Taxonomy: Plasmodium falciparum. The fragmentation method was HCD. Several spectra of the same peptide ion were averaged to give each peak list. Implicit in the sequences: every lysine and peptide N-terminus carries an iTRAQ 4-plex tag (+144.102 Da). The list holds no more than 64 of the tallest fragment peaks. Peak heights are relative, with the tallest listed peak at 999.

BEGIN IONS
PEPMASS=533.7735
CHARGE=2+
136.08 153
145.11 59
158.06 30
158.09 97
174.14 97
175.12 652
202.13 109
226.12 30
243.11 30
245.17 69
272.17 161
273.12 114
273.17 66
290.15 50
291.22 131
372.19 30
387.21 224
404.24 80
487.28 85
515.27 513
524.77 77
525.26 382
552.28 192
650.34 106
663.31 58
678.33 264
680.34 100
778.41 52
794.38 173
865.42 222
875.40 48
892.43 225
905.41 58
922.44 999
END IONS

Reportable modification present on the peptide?
No, there is none to report.

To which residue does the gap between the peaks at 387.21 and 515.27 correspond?
Measured gap 128.06 versus residue mass 128.06: a match to glutamine (Q).

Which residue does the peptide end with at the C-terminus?
Arginine (R).

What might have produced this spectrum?
GANQYVDR (very high)

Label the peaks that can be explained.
{"y1": 175.12, "b4": 515.27, "precursor-NH3(2+)": 525.26, "b5": 678.33, "b7": 892.43, "b3": 387.21, "y7": 865.42, "y4": 552.28, "y6": 794.38, "immonium Y": 136.08, "y2-NH3": 273.12, "b1": 202.13, "a5": 650.34, "y5": 680.34, "a1": 174.14, "y1-NH3": 158.09, "a4": 487.28, "precursor-H2O(2+)": 524.77, "a2": 245.17, "b2": 273.17, "whole tag": 145.11, "y5-NH3": 663.31, "y2": 290.15, "b7-NH3": 875.40, "int(NQ)": 243.11, "y3-NH3": 372.19}